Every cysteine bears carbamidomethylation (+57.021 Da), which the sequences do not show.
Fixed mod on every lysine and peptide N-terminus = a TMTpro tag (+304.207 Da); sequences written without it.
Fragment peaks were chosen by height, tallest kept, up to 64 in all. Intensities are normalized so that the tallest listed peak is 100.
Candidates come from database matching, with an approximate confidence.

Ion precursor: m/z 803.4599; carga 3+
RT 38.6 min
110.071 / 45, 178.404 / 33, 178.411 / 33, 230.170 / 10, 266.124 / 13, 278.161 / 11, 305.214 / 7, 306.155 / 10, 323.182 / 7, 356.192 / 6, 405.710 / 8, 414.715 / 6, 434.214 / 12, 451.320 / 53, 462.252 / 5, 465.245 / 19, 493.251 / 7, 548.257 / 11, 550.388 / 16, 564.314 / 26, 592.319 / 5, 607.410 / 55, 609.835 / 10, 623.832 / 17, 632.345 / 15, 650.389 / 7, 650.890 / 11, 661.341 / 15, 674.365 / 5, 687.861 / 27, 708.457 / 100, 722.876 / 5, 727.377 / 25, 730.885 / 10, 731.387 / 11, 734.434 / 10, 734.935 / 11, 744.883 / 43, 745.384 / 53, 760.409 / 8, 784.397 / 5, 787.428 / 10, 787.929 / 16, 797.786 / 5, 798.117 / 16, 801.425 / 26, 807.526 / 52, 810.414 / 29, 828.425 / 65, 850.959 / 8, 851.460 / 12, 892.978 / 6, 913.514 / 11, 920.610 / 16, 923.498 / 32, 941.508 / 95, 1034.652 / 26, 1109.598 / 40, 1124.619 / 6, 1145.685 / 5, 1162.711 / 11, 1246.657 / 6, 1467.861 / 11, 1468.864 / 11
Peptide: CVYTIPAHQNLVTGVK [firm]
Error: +1.5 ppm
Matched intensity: 82%
Protein: U4/U6 small nuclear ribonucleoprotein Prp4 (PRPF4, O43172)
Position in protein: 441-456
Species: Homo sapiens
Stretches of unproven order: P6-A7
What each peak is: y1 451.320, y2 550.388, y3 607.410, y4 708.457, y5 807.526, y6 920.610, y7 1034.652, y8 1162.711, y9++ 650.389, y11 1467.861, y11++ 734.434, b1 465.245, b2 564.314, b3 727.377, b4 828.425, b5 941.508, b7 1109.598, b8 1246.657, b8++ 623.832, b9++ 687.861, b10++ 744.883, b11++ 801.425, b12++ 850.959, y8-NH3 1145.685, b4-H2O 810.414, b5-H2O 923.498, b13-NH3++ 892.978, a5 913.514, parent-NH3+++ 797.786, internal HQ 266.124, internal PAH 306.155, internal QNL 356.192, internal PAHQ 434.214, internal HQNL 493.251, internal PAHQN 548.257, internal PAHQNL 661.341, immonium H 110.071, cleaved tag 305.214, y9++ isotope 650.890, y11++ isotope 734.935, b10++ isotope 745.384, b12++ isotope 851.460, y11 isotope 1468.864

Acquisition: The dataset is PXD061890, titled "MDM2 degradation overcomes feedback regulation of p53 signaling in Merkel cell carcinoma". Sample species: Homo sapiens. Peptides were produced with trypsin as the protease. Measured on Orbitrap Fusion Lumos (HCD).